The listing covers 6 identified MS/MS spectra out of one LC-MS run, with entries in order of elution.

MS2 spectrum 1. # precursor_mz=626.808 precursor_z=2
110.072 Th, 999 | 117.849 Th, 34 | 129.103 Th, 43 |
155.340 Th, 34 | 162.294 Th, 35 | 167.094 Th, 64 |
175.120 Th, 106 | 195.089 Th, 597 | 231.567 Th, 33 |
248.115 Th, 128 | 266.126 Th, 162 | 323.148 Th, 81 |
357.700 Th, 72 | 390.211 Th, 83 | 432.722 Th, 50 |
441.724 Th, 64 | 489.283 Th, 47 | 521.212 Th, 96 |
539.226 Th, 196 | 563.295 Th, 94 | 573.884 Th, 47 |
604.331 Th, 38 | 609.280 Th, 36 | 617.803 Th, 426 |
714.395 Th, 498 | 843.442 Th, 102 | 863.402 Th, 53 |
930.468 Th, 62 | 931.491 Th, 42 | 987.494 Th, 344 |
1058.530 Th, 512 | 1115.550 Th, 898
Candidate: HGAGSEPQVSQR, 99%
Peak annotations:
110.072 Th, 999 imm. H | 117.849 Th, 34 ? | 129.103 Th, 43 ? |
155.340 Th, 34 ? | 162.294 Th, 35 ? | 167.094 Th, 64 a2 |
175.120 Th, 106 y1 | 195.089 Th, 597 b2 | 231.567 Th, 33 ? |
248.115 Th, 128 b3-H2O | 266.126 Th, 162 b3 | 323.148 Th, 81 b4 |
357.700 Th, 72 y6++ | 390.211 Th, 83 y3 | 432.722 Th, 50 ? |
441.724 Th, 64 ? | 489.283 Th, 47 y4 | 521.212 Th, 96 b6-H2O |
539.226 Th, 196 b6 | 563.295 Th, 94 ? | 573.884 Th, 47 ? |
604.331 Th, 38 ? | 609.280 Th, 36 ? | 617.803 Th, 426 prec-H2O++ |
714.395 Th, 498 y6 | 843.442 Th, 102 y7 | 863.402 Th, 53 b9 |
930.468 Th, 62 y8 | 931.491 Th, 42 ? | 987.494 Th, 344 y9 |
1058.530 Th, 512 y10 | 1115.550 Th, 898 y11

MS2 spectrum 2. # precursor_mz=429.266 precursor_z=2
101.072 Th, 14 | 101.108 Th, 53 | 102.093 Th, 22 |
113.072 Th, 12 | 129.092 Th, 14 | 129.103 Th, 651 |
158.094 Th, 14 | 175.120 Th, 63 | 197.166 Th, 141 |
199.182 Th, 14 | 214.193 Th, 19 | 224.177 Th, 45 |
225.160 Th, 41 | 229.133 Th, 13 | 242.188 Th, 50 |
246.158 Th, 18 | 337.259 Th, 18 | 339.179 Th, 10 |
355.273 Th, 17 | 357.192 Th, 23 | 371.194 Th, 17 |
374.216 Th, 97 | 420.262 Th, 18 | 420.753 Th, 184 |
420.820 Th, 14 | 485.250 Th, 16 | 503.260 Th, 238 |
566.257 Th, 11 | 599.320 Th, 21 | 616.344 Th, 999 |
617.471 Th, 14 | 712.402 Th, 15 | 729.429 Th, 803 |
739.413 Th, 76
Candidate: KLLEQAR, 99%
Peak annotations:
101.072 Th, 14 imm. Q | 101.108 Th, 53 a1 | 102.093 Th, 22 ? |
113.072 Th, 12 ? | 129.092 Th, 14 ? | 129.103 Th, 651 ? |
158.094 Th, 14 y1-NH3 | 175.120 Th, 63 y1 | 197.166 Th, 141 ? |
199.182 Th, 14 ? | 214.193 Th, 19 a2 | 224.177 Th, 45 b2-H2O |
225.160 Th, 41 b2-NH3 | 229.133 Th, 13 y2-NH3 | 242.188 Th, 50 b2 |
246.158 Th, 18 y2 | 337.259 Th, 18 b3-H2O | 339.179 Th, 10 ? |
355.273 Th, 17 b3 | 357.192 Th, 23 y3-NH3 | 371.194 Th, 17 LEQ internal |
374.216 Th, 97 y3 | 420.262 Th, 18 prec-H2O++ | 420.753 Th, 184 prec-NH3++ |
420.820 Th, 14 ? | 485.250 Th, 16 y4-H2O | 503.260 Th, 238 y4 |
566.257 Th, 11 ? | 599.320 Th, 21 y5-NH3 | 616.344 Th, 999 y5 |
617.471 Th, 14 ? | 712.402 Th, 15 y6-NH3 | 729.429 Th, 803 y6 |
739.413 Th, 76 ?

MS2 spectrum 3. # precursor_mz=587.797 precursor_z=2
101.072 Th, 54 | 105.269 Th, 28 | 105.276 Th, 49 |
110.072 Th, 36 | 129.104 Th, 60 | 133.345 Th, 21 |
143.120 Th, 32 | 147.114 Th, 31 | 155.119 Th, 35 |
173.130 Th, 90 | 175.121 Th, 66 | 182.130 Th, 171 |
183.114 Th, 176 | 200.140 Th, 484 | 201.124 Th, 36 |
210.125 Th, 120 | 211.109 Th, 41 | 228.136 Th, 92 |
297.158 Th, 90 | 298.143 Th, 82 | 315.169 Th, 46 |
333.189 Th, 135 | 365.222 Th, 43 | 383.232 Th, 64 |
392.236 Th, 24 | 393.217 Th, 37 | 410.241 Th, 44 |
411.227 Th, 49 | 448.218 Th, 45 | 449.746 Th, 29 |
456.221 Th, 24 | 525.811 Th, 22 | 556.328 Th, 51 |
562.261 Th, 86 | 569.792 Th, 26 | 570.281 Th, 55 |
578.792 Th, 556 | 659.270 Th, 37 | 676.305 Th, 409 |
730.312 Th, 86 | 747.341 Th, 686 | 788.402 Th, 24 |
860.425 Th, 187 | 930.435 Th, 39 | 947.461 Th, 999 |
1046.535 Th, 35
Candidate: QVSLANNDSAR, 99%
Peak annotations:
101.072 Th, 54 a1 | 105.269 Th, 28 ? | 105.276 Th, 49 ? |
110.072 Th, 36 ? | 129.104 Th, 60 ? | 133.345 Th, 21 ? |
143.120 Th, 32 ? | 147.114 Th, 31 ? | 155.119 Th, 35 ? |
173.130 Th, 90 SL-CO internal | 175.121 Th, 66 y1 | 182.130 Th, 171 ? |
183.114 Th, 176 SL-H2O internal | 200.140 Th, 484 a2 | 201.124 Th, 36 SL internal |
210.125 Th, 120 b2-H2O | 211.109 Th, 41 b2-NH3 | 228.136 Th, 92 b2 |
297.158 Th, 90 b3-H2O | 298.143 Th, 82 b3-NH3 | 315.169 Th, 46 b3 |
333.189 Th, 135 y3 | 365.222 Th, 43 ? | 383.232 Th, 64 ? |
392.236 Th, 24 ? | 393.217 Th, 37 ? | 410.241 Th, 44 b4-H2O |
411.227 Th, 49 b4-NH3 | 448.218 Th, 45 y4 | 449.746 Th, 29 ? |
456.221 Th, 24 ? | 525.811 Th, 22 ? | 556.328 Th, 51 ? |
562.261 Th, 86 y5 | 569.792 Th, 26 ? | 570.281 Th, 55 ? |
578.792 Th, 556 prec-H2O++ | 659.270 Th, 37 ? | 676.305 Th, 409 y6 |
730.312 Th, 86 y7-NH3 | 747.341 Th, 686 y7 | 788.402 Th, 24 ? |
860.425 Th, 187 y8 | 930.435 Th, 39 y9-NH3 | 947.461 Th, 999 y9 |
1046.535 Th, 35 y10

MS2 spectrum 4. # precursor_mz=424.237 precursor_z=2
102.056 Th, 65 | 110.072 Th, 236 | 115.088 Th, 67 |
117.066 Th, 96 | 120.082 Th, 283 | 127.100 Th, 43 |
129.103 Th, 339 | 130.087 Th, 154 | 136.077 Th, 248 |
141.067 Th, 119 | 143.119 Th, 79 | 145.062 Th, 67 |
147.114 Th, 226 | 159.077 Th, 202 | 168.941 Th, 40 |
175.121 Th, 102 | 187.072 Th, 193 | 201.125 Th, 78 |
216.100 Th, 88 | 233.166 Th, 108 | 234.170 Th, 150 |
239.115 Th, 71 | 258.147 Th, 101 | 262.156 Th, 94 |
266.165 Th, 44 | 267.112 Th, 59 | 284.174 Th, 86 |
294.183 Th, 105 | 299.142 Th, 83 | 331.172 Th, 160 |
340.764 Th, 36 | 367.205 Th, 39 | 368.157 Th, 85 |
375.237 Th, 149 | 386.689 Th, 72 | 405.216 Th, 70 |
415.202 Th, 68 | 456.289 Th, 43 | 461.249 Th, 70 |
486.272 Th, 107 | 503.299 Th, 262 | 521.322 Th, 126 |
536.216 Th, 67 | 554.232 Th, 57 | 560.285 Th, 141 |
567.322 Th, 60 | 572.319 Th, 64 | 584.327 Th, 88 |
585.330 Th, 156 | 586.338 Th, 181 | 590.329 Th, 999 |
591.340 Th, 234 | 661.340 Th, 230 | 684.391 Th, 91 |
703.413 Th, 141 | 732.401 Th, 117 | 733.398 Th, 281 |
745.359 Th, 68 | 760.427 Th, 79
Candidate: SGLSQISR, 99%
Peak annotations:
102.056 Th, 65 ? | 110.072 Th, 236 ? | 115.088 Th, 67 ? |
117.066 Th, 96 a2 | 120.082 Th, 283 ? | 127.100 Th, 43 ? |
129.103 Th, 339 ? | 130.087 Th, 154 ? | 136.077 Th, 248 ? |
141.067 Th, 119 ? | 143.119 Th, 79 ? | 145.062 Th, 67 b2 |
147.114 Th, 226 ? | 159.077 Th, 202 ? | 168.941 Th, 40 ? |
175.121 Th, 102 y1 | 187.072 Th, 193 ? | 201.125 Th, 78 ? |
216.100 Th, 88 ? | 233.166 Th, 108 ? | 234.170 Th, 150 ? |
239.115 Th, 71 ? | 258.147 Th, 101 b3 | 262.156 Th, 94 y2 |
266.165 Th, 44 ? | 267.112 Th, 59 ? | 284.174 Th, 86 ? |
294.183 Th, 105 ? | 299.142 Th, 83 ? | 331.172 Th, 160 ? |
340.764 Th, 36 ? | 367.205 Th, 39 ? | 368.157 Th, 85 ? |
375.237 Th, 149 y3 | 386.689 Th, 72 ? | 405.216 Th, 70 ? |
415.202 Th, 68 ? | 456.289 Th, 43 ? | 461.249 Th, 70 ? |
486.272 Th, 107 y4-NH3 | 503.299 Th, 262 y4 | 521.322 Th, 126 ? |
536.216 Th, 67 ? | 554.232 Th, 57 ? | 560.285 Th, 141 ? |
567.322 Th, 60 ? | 572.319 Th, 64 y5-H2O | 584.327 Th, 88 ? |
585.330 Th, 156 ? | 586.338 Th, 181 ? | 590.329 Th, 999 y5 |
591.340 Th, 234 ? | 661.340 Th, 230 ? | 684.391 Th, 91 ? |
703.413 Th, 141 y6 | 732.401 Th, 117 ? | 733.398 Th, 281 ? |
745.359 Th, 68 ? | 760.427 Th, 79 y7

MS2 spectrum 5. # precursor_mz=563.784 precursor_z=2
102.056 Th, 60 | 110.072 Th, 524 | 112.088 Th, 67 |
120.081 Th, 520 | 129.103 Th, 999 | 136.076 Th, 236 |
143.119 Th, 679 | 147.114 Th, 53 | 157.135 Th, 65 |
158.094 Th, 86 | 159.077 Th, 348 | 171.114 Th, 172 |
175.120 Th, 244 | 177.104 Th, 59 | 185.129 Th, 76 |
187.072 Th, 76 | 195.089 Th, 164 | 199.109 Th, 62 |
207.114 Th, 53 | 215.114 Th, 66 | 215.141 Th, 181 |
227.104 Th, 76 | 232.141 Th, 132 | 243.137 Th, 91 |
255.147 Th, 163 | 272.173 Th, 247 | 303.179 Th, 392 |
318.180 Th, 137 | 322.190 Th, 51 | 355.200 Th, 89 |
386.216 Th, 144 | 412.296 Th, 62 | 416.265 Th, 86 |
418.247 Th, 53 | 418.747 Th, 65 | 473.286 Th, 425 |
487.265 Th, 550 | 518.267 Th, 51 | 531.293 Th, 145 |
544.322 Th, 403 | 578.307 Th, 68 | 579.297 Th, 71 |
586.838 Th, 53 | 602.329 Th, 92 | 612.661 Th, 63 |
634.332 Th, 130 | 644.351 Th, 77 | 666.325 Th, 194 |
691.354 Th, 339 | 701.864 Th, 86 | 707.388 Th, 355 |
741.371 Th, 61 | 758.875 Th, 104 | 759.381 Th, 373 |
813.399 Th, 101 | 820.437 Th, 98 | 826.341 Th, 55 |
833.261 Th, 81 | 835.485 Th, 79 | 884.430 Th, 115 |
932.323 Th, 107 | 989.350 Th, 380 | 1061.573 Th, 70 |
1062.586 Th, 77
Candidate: ELAFSTGVM[Oxidation]R, 90%
Peak annotations:
102.056 Th, 60 a1 | 110.072 Th, 524 ? | 112.088 Th, 67 imm. R-NH3 |
120.081 Th, 520 imm. F | 129.103 Th, 999 ? | 136.076 Th, 236 ? |
143.119 Th, 679 ? | 147.114 Th, 53 ? | 157.135 Th, 65 ? |
158.094 Th, 86 y1-NH3 | 159.077 Th, 348 ? | 171.114 Th, 172 ? |
175.120 Th, 244 y1 | 177.104 Th, 59 ? | 185.129 Th, 76 ? |
187.072 Th, 76 ? | 195.089 Th, 164 ? | 199.109 Th, 62 ? |
207.114 Th, 53 ? | 215.114 Th, 66 ? | 215.141 Th, 181 a2 |
227.104 Th, 76 ? | 232.141 Th, 132 ? | 243.137 Th, 91 b2 |
255.147 Th, 163 ? | 272.173 Th, 247 ? | 303.179 Th, 392 ? |
318.180 Th, 137 ? | 322.190 Th, 51 ? | 355.200 Th, 89 ? |
386.216 Th, 144 ? | 412.296 Th, 62 ? | 416.265 Th, 86 ? |
418.247 Th, 53 ? | 418.747 Th, 65 ? | 473.286 Th, 425 ? |
487.265 Th, 550 ? | 518.267 Th, 51 ? | 531.293 Th, 145 ? |
544.322 Th, 403 ? | 578.307 Th, 68 ? | 579.297 Th, 71 y5 |
586.838 Th, 53 ? | 602.329 Th, 92 y6-CH4SO | 612.661 Th, 63 ? |
634.332 Th, 130 ? | 644.351 Th, 77 ? | 666.325 Th, 194 y6 |
691.354 Th, 339 ? | 701.864 Th, 86 ? | 707.388 Th, 355 ? |
741.371 Th, 61 ? | 758.875 Th, 104 ? | 759.381 Th, 373 ? |
813.399 Th, 101 y7 | 820.437 Th, 98 y8-CH4SO | 826.341 Th, 55 ? |
833.261 Th, 81 ? | 835.485 Th, 79 ? | 884.430 Th, 115 y8 |
932.323 Th, 107 ? | 989.350 Th, 380 ? | 1061.573 Th, 70 ? |
1062.586 Th, 77 ?

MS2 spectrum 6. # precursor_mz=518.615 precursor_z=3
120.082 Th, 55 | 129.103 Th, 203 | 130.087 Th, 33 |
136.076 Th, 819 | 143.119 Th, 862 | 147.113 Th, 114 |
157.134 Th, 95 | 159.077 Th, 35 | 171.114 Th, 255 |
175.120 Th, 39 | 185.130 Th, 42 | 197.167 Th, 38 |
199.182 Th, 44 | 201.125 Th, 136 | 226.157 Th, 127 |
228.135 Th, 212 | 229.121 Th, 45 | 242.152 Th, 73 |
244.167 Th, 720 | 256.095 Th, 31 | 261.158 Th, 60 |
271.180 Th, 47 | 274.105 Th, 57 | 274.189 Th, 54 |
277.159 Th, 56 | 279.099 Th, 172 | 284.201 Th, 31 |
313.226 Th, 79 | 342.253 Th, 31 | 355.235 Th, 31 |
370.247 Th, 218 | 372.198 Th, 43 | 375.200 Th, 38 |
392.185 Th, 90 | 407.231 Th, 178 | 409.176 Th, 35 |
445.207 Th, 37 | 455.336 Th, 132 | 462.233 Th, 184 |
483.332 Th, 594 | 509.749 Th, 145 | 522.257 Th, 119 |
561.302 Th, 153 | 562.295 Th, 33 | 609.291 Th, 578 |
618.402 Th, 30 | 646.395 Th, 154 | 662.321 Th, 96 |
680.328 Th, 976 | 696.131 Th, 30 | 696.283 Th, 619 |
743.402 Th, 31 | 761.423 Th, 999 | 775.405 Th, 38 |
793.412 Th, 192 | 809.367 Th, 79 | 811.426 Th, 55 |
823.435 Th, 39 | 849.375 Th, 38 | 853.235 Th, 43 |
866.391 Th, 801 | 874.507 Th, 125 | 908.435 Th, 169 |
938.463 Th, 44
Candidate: KAAVLYDIASDYPK, 99%
Peak annotations:
120.082 Th, 55 ? | 129.103 Th, 203 y1-H2O | 130.087 Th, 33 y1-NH3 |
136.076 Th, 819 imm. Y | 143.119 Th, 862 AV-CO internal | 147.113 Th, 114 y1 |
157.134 Th, 95 IA-CO internal | 159.077 Th, 35 AS internal | 171.114 Th, 255 AV internal |
175.120 Th, 39 ? | 185.130 Th, 42 IA internal | 197.167 Th, 38 ? |
199.182 Th, 44 ? | 201.125 Th, 136 DI-CO internal | 226.157 Th, 127 y2-H2O |
228.135 Th, 212 ? | 229.121 Th, 45 DI internal | 242.152 Th, 73 AAV internal |
244.167 Th, 720 y2 | 256.095 Th, 31 ASD-H2O internal | 261.158 Th, 60 ? |
271.180 Th, 47 b3 | 274.105 Th, 57 ASD internal | 274.189 Th, 54 ? |
277.159 Th, 56 ? | 279.099 Th, 172 YD internal | 284.201 Th, 31 AVL internal |
313.226 Th, 79 ? | 342.253 Th, 31 a4 | 355.235 Th, 31 AAVL internal |
370.247 Th, 218 b4 | 372.198 Th, 43 ? | 375.200 Th, 38 ? |
392.185 Th, 90 LYD internal | 407.231 Th, 178 y3 | 409.176 Th, 35 ? |
445.207 Th, 37 ? | 455.336 Th, 132 a5 | 462.233 Th, 184 ? |
483.332 Th, 594 b5 | 509.749 Th, 145 ? | 522.257 Th, 119 y4 |
561.302 Th, 153 ? | 562.295 Th, 33 ? | 609.291 Th, 578 y5 |
618.402 Th, 30 a6 | 646.395 Th, 154 b6 | 662.321 Th, 96 y6-H2O |
680.328 Th, 976 y6 | 696.131 Th, 30 ? | 696.283 Th, 619 ? |
743.402 Th, 31 ? | 761.423 Th, 999 b7 | 775.405 Th, 38 y7-H2O |
793.412 Th, 192 y7 | 809.367 Th, 79 ? | 811.426 Th, 55 ? |
823.435 Th, 39 ? | 849.375 Th, 38 ? | 853.235 Th, 43 ? |
866.391 Th, 801 ? | 874.507 Th, 125 b8 | 908.435 Th, 169 y8 |
938.463 Th, 44 ?

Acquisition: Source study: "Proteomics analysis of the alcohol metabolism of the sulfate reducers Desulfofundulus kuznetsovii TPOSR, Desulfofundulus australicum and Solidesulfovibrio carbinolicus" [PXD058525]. Mid-exponential cells pelleted, sonicated, reduced (DTT), urea-denatured, acrylamide-alkylated, protein aggregation capture on magnetic beads, on-bead trypsin digestion, C8 cleanup; label-free nLC-MS/MS on Orbitrap Exploris 480. Sample conditions: material: cells; genotype: wild type; treatment: electron donor: methanol; dose: 20 mM; medium: sulfate basal medium with cobalt and vitamin B12; time: mid-exponential phase. The proteins underwent trypsin digestion. MS instrument: Orbitrap Exploris 480 | fragmentation: HCD.